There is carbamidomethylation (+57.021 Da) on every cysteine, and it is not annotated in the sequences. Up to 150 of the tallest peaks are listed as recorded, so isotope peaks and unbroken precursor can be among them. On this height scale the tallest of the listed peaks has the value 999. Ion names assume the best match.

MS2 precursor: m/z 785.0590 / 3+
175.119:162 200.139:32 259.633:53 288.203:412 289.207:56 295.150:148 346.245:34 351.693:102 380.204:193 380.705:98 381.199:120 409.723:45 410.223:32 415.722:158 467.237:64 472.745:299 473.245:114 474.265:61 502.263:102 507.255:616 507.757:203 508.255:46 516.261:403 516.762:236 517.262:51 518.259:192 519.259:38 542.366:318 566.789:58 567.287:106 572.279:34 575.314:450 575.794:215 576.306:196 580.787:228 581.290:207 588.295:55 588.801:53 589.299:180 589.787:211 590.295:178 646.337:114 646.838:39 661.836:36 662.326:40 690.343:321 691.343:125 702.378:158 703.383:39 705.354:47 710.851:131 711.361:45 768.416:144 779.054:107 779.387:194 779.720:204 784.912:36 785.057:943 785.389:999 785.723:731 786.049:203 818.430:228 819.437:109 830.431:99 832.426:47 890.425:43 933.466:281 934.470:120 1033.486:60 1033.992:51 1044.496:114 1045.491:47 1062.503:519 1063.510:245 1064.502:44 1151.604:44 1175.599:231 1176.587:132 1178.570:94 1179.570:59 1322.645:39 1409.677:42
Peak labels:
ion	m/z
y1	175.12
b4^2	259.63
y2	288.20
y2 M+1	289.21
b5^2	295.15
b6^2	351.69
b7^2	380.20
b7^2 M+1	380.71
b3	381.20
y7^2	409.72
y7^2 M+1	410.22
b8^2	415.72
y8^2	467.24
b9^2	472.75
b9^2 M+1	473.25
y4	474.27
b10-18^2	507.26
b10-18^2 M+1	507.76
b10-18^2 M+2	508.26
b10^2	516.26
b10^2 M+1	516.76
b10^2 M+2	517.26
b4	518.26
b4 M+1	519.26
b5-17	572.28
y5	575.31
b11-18^2	580.79
b11-18^2 M+1	581.29
y10^2	588.30
y10^2 M+1	588.80
b5	589.30
b11^2	589.79
b12^2	646.34
b12^2 M+1	646.84
y11^2	661.84
y6	690.34
y6 M+1	691.34
b6	702.38
b6 M+1	703.38
y12^2	705.35
b13^2	710.85
p-18^3	779.05
p-17^3	779.39
p-17^3 M+1	779.72
p^3	785.06
p^3 M+1	785.39
p^3 M+2	785.72
y7	818.43
y7 M+1	819.44
b8	830.43
b15^2	832.43
y8	933.47
y8 M+1	934.47
b19^2	1033.49
b19^2 M+1	1033.99
y9-18	1044.50
y9-18 M+1	1045.49
y9	1062.50
y9 M+1	1063.51
y10	1175.60
b11	1178.57
b11 M+1	1179.57
y11	1322.65
y12	1409.68
Candidate: RSHHALGANSFIEDKDTGELR [99%]
Elemental formula: C99H157N33O34
Error: -0.8 ppm
Cleavages seen: 17 of 20
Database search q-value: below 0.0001
Protein: Large ribosomal subunit protein bL32 (rpmF, B8GW65)
Protein's organism: Caulobacter vibrioides
Neutral mass: 2352.155 Da
Stretches of unproven order: R1-H3, G18-E19

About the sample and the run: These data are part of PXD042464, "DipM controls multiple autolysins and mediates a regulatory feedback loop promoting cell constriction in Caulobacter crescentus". Species of origin: Caulobacter vibrioides. The sample: strain: NA1000 derivative; material: cells; extract: anti-FLAG co-immunoprecipitation after formaldehyde crosslinking. Proteins were proteolysed with trypsin. Recorded with HCD fragmentation (instrument: Q Exactive Plus).